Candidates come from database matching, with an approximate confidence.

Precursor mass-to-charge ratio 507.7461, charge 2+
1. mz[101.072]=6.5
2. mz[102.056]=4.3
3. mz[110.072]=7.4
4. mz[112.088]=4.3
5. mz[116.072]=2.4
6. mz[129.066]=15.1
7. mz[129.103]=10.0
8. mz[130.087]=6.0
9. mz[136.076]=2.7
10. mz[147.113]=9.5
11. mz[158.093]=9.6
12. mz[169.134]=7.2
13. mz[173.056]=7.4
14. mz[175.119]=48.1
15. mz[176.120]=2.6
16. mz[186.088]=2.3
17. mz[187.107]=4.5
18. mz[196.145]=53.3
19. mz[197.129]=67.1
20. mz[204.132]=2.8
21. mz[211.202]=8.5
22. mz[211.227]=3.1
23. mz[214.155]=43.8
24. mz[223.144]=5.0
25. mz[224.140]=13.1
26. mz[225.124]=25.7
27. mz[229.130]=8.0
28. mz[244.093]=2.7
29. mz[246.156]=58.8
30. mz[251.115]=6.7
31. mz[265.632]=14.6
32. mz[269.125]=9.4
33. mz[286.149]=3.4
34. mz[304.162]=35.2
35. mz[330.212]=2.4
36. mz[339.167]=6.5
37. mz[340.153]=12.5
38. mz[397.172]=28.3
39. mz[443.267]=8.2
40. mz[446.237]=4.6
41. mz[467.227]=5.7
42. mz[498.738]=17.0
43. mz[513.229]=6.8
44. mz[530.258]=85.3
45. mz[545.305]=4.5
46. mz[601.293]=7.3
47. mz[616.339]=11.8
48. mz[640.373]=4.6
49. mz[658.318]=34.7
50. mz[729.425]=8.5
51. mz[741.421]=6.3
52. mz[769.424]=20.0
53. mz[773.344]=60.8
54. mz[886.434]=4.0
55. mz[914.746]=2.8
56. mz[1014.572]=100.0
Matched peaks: y1 +R at 175.12, y2 +E at 304.16, y4 +PE at 530.26, y4^2 at 265.63, y5 +A at 601.29, y6 +G at 658.32, y7 +D at 773.34, y8 +I at 886.43, y1-17 at 158.09, y2-18 at 286.15, y4-17 at 513.23, b2-18 at 224.14, b2-17 at 225.12, b3-18 at 339.17, b3-17 at 340.15, b4-17 at 397.17, b5-18 at 467.23, a1 at 101.07, a2 at 214.16, prec-18^2 at 498.74, internal GA at 129.07, internal DG at 173.06, internal DGA at 244.09, immonium E at 102.06, immonium R-17 at 112.09, y1+i at 176.12
ID: QIDGAPEER
Match confidence: 99%
Runners-up: none found
Chemical formula: C41H67N13O17; Monoisotopic mass: 1013.4778 Da; Precursor mass error: -0.1 ppm; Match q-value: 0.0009; From protein: Elongation factor Tu (tuf, P33166); Protein's organism: Bacillus subtilis; Residues the ladder does not order: P6-E7

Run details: Sample organism: Bacillus subtilis subsp. subtilis str. 168. Conditions of this sample: strain: 168. Proteolysis: trypsin. Mass spectrometer used: Q Exactive.